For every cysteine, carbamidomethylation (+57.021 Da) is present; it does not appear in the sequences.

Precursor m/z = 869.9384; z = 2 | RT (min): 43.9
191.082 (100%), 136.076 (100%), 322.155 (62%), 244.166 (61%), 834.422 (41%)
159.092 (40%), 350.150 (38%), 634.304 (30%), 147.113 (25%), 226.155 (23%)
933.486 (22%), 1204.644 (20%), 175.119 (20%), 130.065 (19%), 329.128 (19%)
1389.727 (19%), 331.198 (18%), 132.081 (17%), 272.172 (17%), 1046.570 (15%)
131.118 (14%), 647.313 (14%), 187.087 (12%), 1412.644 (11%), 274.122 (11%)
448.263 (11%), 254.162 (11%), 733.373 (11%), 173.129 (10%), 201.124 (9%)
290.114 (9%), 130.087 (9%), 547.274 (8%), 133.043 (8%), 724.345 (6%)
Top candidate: YWGQGTLVTVSSESPK
Confidence: 0.99
Close rivals: none close
PTMs: none; Chemical formula: C78H119N19O26; Calculated mass: 1737.8574 Da; Mass error: +2.8 ppm; Matched intensity: 65%; Cleavage: one end was not made by the enzyme; Order not shown by the fragments: Y1-W2, G3-Q4, G5-T6, S12-E13
Annotated peaks: 136.076: Imm-Y; 322.155: a2; 244.166: y2; 834.422: y8; 159.092: Imm-W; 350.150: b2; 634.304: y6; 147.113: y1; 226.155: y2-18; 933.486: y9; 1204.644: y12; 1389.727: y14; 331.198: y3; 1046.570: y10; 733.373: y7; 173.129: int VT-28; 201.124: int VT; 130.087: y1-17; 547.274: y5

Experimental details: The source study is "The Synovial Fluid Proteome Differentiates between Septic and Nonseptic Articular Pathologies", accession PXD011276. The sample was prepared from Equus caballus. The sample: material: synovial fluid; health: osteochondrosis; extract: ProteoMiner low-abundance protein enrichment, on-bead tryptic digest. Protein cleavage by trypsin. Data acquired on Q Exactive.